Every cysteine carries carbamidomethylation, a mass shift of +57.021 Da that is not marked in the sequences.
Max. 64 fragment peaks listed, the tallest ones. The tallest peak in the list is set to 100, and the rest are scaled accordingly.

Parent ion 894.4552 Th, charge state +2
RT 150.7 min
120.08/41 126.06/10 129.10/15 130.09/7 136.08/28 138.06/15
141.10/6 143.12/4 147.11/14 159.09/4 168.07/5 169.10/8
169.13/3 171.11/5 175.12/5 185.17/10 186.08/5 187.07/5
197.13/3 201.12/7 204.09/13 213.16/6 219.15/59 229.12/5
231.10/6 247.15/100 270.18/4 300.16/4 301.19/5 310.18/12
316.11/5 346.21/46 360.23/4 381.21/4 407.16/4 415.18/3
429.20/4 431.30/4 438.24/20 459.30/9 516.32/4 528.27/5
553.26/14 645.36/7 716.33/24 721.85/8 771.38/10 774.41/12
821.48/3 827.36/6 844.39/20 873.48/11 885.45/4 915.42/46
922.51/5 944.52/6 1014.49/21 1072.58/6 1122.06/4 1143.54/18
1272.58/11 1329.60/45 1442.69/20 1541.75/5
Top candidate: VFVLGEEVAQYDGAYK
Probability: 99%
Other possibilities: none
Elemental formula: C83H122N18O26; Calculated monoisotopic mass: 1786.8778 Da; Intensity explained: 87%; Bond coverage: 14 of 15; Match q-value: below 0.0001; From protein: Pyruvate dehydrogenase E1 component subunit beta (733134, A0A8R2GB13); Protein's organism: Bombyx mori; Observed mass: 1786.896 Da; Residues whose order the peaks leave open: V1-F2
Peak annotations: 120.08 is immonium F | 129.10 is y(1)-H2O | 130.09 is y(1)-NH3 | 136.08 is immonium Y | 143.12 is int. LG-CO | 147.11 is y(1) | 171.11 is int. LG | 185.17 is int. VL-CO | 187.07 is int. GE | 201.12 is int. EV-CO | 213.16 is int. VL | 219.15 is a(2) | 229.12 is int. EV | 247.15 is b(2) | 270.18 is int. VLG | 300.16 is int. LGE | 310.18 is y(2) | 316.11 is int. GEE | 346.21 is b(3) | 360.23 is int. FVL | 381.21 is y(3) | 407.16 is int. QYD | 415.18 is int. GEEV | 429.20 is int. LGEE | 431.30 is a(4) | 438.24 is y(4) | 459.30 is b(4) | 516.32 is b(5) | 553.26 is y(5) | 645.36 is b(6) | 716.33 is y(6) | 721.85 is y(13)++ | 771.38 is y(14)++ | 774.41 is b(7) | 827.36 is y(7)-NH3 | 844.39 is y(7) | 873.48 is b(8) | 885.45 is p-H2O++ | 915.42 is y(8) | 944.52 is b(9) | 1014.49 is y(9) | 1072.58 is b(10) | 1143.54 is y(10) | 1272.58 is y(11) | 1329.60 is y(12) | 1442.69 is y(13) | 1541.75 is y(14)

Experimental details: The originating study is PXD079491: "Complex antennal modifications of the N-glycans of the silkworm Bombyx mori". Organism(s): Bombyx mori. Sample details: extract: HILIC glycopeptide enrichment, trypsin in-solution digest. Proteolysis was carried out with trypsin. These are HCD spectra acquired on Q Exactive HF.